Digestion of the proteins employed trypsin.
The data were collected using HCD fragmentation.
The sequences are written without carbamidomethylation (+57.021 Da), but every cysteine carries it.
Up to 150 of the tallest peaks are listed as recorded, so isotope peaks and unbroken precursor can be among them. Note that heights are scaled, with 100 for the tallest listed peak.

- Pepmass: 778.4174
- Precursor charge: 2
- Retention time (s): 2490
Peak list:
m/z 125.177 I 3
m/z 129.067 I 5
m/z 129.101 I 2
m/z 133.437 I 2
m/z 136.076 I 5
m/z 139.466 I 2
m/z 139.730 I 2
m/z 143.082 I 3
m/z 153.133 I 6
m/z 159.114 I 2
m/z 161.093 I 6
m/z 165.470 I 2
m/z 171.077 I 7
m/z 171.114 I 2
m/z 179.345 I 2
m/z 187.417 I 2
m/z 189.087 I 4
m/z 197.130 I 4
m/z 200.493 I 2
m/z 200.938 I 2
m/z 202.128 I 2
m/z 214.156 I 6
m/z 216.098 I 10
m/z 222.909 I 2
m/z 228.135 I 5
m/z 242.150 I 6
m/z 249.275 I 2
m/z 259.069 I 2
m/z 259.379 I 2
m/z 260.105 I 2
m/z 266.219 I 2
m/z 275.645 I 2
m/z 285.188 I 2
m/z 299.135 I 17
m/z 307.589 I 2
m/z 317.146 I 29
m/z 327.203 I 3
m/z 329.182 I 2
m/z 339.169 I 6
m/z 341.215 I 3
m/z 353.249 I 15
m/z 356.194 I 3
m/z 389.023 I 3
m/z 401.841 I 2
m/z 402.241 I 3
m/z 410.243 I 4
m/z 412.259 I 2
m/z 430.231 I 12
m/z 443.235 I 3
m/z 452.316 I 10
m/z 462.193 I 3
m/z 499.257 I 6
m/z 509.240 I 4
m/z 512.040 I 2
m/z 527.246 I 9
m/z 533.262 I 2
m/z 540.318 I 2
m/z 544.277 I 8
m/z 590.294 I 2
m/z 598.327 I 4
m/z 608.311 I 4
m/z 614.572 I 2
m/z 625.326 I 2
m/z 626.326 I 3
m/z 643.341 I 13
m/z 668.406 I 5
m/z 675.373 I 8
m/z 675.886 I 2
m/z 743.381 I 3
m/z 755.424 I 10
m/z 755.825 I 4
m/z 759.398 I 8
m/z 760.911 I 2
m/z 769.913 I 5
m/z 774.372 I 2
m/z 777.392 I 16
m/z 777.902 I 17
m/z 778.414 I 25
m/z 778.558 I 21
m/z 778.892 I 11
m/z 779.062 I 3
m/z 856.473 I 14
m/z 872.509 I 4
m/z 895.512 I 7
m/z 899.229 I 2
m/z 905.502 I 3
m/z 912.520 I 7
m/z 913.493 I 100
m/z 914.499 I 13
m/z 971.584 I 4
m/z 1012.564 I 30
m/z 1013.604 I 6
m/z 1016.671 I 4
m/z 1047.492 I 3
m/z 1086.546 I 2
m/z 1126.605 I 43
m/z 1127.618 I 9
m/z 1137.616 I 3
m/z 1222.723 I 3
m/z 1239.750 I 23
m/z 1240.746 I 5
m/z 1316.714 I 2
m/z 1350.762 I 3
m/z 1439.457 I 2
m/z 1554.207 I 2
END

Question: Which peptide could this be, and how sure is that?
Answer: TSQLNVGTSTDVSLK[+6.0201]
Est. probability: 99%

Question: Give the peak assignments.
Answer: 153.13 [y1+] | 266.22 [y2+] | 353.25 [y3+] | 452.32 [y4+] | 755.42 [y7+] | 856.47 [y8+] | 913.49 [y9+] | 1012.56 [y10+] | 1126.61 [y11+] | 189.09 [b2+] | 317.15 [b3+] | 430.23 [b4+] | 544.28 [b5+] | 643.34 [b6+] | 675.37 [y13-H2O++] | 171.08 [b2-H2O+] | 299.14 [b3-H2O+] | 527.25 [b5-NH3+] | 625.33 [b6-H2O+] | 161.09 [a2+] | 402.24 [a4+] | 769.91 [prec-NH3++] | 778.41 [prec++] | 214.16 [QL-CO internal] | 216.10 [SQ internal] | 228.14 [LN internal] | 242.15 [QL internal] | 327.20 [LNV internal] | 329.18 [SQL internal] | 356.19 [QLN internal] | 675.89 [y13-H2O++ 13C] | 914.50 [y9+ 13C] | 1127.62 [y11+ 13C]